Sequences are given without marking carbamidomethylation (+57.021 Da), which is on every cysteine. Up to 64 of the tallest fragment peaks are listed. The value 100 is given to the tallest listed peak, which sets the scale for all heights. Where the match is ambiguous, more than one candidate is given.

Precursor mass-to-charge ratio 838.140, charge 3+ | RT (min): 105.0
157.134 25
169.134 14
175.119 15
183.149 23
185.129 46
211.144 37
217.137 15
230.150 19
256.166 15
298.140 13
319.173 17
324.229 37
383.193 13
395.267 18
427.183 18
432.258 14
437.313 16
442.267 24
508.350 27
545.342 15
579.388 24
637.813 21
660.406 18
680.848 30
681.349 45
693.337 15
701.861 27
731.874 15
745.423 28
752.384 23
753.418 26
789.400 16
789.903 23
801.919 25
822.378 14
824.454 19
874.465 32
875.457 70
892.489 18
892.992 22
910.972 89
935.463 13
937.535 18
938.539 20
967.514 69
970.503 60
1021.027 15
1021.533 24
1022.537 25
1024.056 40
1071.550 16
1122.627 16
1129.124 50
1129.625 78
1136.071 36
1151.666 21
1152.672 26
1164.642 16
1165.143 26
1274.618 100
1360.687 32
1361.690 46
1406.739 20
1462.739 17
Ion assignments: y1 +R = 175.119, y6 = 693.337, y7 +E = 822.378, y8 +L = 935.463, y12 = 1274.618, y12(2+) = 637.813, y13(2+) +K = 701.861, y14(2+) +T = 752.384, y15(2+) +V = 801.919, y16(2+) +F = 875.457, y17(2+) +A = 910.972, y18(2+) +L = 967.514, y19(2+) +L = 1024.056, y21(2+) +PL = 1129.124, y22(2+) +A = 1164.642, b2 +AL = 185.129, b3 +A = 256.166, b6 +PLL = 579.388, a2 = 157.134, internal PLL = 324.229, internal LAPL = 395.267, internal PLLL = 437.313, internal PLLLA = 508.350, y21(2+) M+1 = 1129.625, y22(2+) M+1 = 1165.143
Possible identities:
1. ALAPLLLAFVTKPNGALESCSLAR (0.99)
PTMs: only the fixed ones | Molecular formula: C113H190N30O32S | Monoisotopic mass: 2511.3883 Da | Explained intensity: 50% | Bond coverage: 14 of 23 | Precursor neutral mass: 2511.398 Da | Residues whose order the peaks leave open: A1-L2, P4-L5, P13-A16, S19-A23
Probable second peptide in the scan: DKVVPVADIITPNQFEAELLSGR (3+), giving y3 = 319.173, y4 = 432.258, b4 = 442.267, y5 = 545.342, y7 = 745.423, b8 = 824.454, y8 = 874.465, b9 = 937.535, y9 = 1021.533, b11 = 1151.666, y12 = 1360.687

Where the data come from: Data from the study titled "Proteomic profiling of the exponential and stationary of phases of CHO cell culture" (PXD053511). Taxonomy: Cricetulus griseus. Cells treated briefly with cycloheximide, pelleted, RIPA lysis with sonication, semi-automated SP3 tryptic digestion; nano-LC C18 (50 cm PepMap) 140 min gradient, Orbitrap Eclipse positive-mode DDA with HCD, Orbitrap MS2. The sample: strain: CHO-K1GS (non-antibody producing); material: cell pellet; medium: CD FortiCHO with 4 mM L-glutamine; treatment: cycloheximide before harvest; dose: 100 µg/ml for 5 min; time: 96 h (exponential phase). Enzyme used for proteolysis: trypsin. The instrument was Orbitrap Eclipse, and the fragmentation method was HCD.